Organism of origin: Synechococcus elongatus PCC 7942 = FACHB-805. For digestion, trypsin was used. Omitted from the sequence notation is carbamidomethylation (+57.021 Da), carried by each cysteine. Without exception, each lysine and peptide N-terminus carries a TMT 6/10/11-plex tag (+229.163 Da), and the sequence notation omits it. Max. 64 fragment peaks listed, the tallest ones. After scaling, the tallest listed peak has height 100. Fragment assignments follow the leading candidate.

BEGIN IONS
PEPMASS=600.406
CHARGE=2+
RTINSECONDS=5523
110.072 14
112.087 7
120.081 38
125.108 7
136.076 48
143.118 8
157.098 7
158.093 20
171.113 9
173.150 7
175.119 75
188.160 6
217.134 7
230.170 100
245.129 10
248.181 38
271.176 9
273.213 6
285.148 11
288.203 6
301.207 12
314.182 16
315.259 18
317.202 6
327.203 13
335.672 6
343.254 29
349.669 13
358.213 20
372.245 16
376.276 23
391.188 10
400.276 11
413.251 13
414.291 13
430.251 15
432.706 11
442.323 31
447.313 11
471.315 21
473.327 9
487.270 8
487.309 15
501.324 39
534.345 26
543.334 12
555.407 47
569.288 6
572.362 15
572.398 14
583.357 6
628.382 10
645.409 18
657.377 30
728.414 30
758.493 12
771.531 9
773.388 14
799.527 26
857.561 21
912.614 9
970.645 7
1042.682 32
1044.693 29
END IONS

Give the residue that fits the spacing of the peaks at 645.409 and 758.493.
Observed difference: 113.084. Matching residue: leucine or isoleucine (L/I). Residue mass: 113.084.

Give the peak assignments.
  112.087 imm(R-17)
  120.081 imm(F)
  158.093 y1-17
  175.119 y1
  230.170 intact tag
  271.176 y2-17
  288.203 y2
  315.259 a1
  343.254 b1
  358.213 internal-LPF
  442.323 b2
  555.407 b3
  628.382 y5-17
  645.409 y5
  758.493 y6
  771.531 a5
  799.527 b5
  857.561 y7
  912.614 b6

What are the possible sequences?
1) LVLPFLLR | very high
Likely co-fragmented peptide: AEINAYFDISAK/3 at m/z 600.67, with y1 376.276, b2 430.251, y2 447.313, y3 534.345, b3 543.334, b4 657.377, b5 728.414